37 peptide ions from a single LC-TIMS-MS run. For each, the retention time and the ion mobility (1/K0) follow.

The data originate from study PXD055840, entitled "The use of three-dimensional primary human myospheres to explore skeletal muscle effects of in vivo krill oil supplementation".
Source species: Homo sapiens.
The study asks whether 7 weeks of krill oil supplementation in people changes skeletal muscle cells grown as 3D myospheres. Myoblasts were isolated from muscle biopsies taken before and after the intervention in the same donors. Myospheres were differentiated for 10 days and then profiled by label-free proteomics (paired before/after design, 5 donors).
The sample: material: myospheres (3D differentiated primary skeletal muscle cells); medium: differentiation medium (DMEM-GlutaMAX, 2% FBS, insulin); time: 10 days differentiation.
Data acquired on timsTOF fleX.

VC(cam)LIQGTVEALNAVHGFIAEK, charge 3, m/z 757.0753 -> 1/K0 1.000, RT 41.8 min
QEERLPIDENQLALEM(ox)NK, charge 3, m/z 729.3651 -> 1/K0 0.871, RT 25.2 min
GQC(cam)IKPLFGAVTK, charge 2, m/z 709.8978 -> 1/K0 0.995, RT 23.2 min
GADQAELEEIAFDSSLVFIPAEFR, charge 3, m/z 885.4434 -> 1/K0 1.126, RT 42.1 min
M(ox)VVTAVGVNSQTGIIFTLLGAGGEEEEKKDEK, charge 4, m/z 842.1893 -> 1/K0 1.038, RT 38.3 min
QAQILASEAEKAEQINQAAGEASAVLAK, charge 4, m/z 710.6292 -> 1/K0 0.970, RT 33.0 min
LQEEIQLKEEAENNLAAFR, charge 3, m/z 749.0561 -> 1/K0 0.885, RT 31.0 min
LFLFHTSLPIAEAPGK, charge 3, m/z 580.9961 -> 1/K0 0.888, RT 34.8 min
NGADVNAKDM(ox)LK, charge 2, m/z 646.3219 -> 1/K0 0.909, RT 24.0 min
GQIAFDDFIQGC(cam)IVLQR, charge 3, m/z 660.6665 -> 1/K0 0.879, RT 39.4 min
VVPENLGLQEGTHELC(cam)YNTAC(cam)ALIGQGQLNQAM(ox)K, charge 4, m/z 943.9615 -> 1/K0 1.116, RT 33.1 min
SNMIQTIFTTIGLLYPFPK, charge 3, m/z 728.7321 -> 1/K0 0.963, RT 42.2 min
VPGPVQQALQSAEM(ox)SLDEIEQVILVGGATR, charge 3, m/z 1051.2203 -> 1/K0 1.227, RT 42.2 min
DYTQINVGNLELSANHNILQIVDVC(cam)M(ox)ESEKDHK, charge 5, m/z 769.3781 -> 1/K0 0.923, RT 37.3 min
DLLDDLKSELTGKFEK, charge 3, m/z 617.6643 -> 1/K0 0.866, RT 40.4 min
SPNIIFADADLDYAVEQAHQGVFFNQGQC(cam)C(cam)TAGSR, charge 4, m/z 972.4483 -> 1/K0 1.088, RT 38.9 min
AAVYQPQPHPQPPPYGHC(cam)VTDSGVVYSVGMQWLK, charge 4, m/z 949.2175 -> 1/K0 1.099, RT 33.4 min
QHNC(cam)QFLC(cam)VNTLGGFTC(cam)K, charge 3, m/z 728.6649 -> 1/K0 0.883, RT 29.3 min
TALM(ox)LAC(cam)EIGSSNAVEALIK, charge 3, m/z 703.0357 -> 1/K0 0.946, RT 39.0 min
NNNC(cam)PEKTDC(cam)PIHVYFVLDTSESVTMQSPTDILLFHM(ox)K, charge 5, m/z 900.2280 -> 1/K0 1.040, RT 38.3 min
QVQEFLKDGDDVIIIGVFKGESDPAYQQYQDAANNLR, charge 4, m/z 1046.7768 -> 1/K0 1.164, RT 37.4 min
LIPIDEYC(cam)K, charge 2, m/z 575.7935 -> 1/K0 0.871, RT 24.4 min
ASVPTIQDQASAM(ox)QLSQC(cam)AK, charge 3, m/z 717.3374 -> 1/K0 0.945, RT 22.2 min
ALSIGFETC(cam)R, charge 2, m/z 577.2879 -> 1/K0 0.887, RT 26.1 min
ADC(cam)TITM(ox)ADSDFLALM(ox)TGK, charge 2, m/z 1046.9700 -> 1/K0 1.173, RT 33.2 min
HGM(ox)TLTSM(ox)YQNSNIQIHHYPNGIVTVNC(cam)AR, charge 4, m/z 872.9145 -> 1/K0 0.989, RT 22.5 min
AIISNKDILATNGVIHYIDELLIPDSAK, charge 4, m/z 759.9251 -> 1/K0 0.957, RT 42.0 min
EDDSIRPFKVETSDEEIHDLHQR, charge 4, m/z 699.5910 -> 1/K0 0.919, RT 21.0 min
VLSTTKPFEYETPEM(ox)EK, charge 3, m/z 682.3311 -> 1/K0 0.872, RT 21.2 min
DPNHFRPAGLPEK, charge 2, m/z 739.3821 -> 1/K0 0.994, RT 24.7 min
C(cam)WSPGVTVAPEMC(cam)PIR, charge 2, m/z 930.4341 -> 1/K0 1.105, RT 31.8 min
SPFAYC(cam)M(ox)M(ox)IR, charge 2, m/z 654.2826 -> 1/K0 0.924, RT 22.5 min
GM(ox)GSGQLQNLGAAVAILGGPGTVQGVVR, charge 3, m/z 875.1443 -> 1/K0 1.092, RT 38.8 min
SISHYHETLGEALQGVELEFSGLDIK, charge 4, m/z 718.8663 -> 1/K0 0.955, RT 40.1 min
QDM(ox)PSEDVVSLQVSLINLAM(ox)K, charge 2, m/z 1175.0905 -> 1/K0 1.258, RT 41.2 min
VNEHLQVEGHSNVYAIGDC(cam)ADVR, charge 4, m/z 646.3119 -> 1/K0 0.875, RT 21.2 min
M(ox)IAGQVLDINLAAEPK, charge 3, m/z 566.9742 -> 1/K0 0.864, RT 32.4 min